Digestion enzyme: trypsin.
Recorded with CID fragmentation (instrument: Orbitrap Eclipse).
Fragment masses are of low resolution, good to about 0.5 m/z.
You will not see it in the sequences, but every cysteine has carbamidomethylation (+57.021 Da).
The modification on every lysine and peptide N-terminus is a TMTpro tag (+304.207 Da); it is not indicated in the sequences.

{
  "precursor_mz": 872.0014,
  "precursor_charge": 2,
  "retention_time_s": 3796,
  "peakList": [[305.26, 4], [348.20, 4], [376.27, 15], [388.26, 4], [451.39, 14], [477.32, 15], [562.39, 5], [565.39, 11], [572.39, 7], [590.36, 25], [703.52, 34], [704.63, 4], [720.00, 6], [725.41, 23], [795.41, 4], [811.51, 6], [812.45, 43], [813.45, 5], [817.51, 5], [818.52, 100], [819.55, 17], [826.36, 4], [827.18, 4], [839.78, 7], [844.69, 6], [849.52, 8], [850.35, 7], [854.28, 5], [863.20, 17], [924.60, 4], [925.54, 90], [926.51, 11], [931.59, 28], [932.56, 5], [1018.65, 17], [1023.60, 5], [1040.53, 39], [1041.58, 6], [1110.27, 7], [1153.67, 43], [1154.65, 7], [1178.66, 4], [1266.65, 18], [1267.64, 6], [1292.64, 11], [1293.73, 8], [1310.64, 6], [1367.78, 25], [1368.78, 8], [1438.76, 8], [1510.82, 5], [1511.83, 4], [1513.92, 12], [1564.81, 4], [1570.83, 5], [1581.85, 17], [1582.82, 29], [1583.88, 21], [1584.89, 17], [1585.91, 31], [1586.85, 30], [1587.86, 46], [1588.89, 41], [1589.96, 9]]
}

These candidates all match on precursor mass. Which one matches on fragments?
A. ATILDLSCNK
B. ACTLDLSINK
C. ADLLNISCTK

Result: A, ATILDLSCNK.

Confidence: confident
Peak assignments: 451.39: y1, 565.39: y2, 725.41: y3, 812.45: y4, 925.54: y5, 1040.53: y6, 1153.67: y7, 1266.65: y8, 1367.78: y9, 376.27: b1, 477.32: b2, 590.36: b3, 703.52: b4, 818.52: b5, 931.59: b6, 1018.65: b7, 1178.66: b8, 1292.64: b9, 795.41: y4-NH3, 1023.60: y6-NH3, 572.39: b3-H2O, 348.20: a1, 562.39: a3, 863.20: precursor-H2O 2+, 704.63: b4 iso1, 813.45: y4 iso1, 819.55: b5 iso1, 926.51: y5 iso1, 932.56: b6 iso1, 1041.58: y6 iso1, 1154.65: y7 iso1, 1267.64: y8 iso1, 1293.73: b9 iso1, 1368.78: y9 iso1